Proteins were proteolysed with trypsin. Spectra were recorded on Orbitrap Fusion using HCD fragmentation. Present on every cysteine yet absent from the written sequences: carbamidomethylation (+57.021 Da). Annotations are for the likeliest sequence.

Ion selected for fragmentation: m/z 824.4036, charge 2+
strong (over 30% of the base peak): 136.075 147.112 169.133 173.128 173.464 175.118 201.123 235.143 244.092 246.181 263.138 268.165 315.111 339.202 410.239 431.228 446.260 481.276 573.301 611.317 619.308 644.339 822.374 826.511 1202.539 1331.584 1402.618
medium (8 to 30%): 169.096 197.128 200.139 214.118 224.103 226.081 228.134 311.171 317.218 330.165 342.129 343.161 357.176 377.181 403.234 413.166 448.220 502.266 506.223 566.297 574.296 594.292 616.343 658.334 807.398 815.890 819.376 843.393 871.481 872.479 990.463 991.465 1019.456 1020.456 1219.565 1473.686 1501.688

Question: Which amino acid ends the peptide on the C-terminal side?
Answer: Residue: lysine (K).

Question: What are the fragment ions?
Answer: y1 +K (147.112), y2 +V (246.181), y3 +A (317.218), y4 +E (446.260), y6 +PD (658.334), b2 +SL (201.123), b7 (843.393), b8 +F (990.463), b10 +PD (1202.539), b11 +E (1331.584), b12 +A (1402.618), b13 +V (1501.688), y10-NH3++ (594.292), a2 (173.128), a13 (1473.686), precursor-NH3++ (815.890), internal PDE (342.129), internal LDQ (357.176), internal PDEA (413.166), b8 M+1 (991.465)

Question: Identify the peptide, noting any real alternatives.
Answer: SLDQENRFPDEAVK
Match confidence: 0.99

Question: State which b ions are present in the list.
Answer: b2, b7, b8, b10, b11, b12 and b13.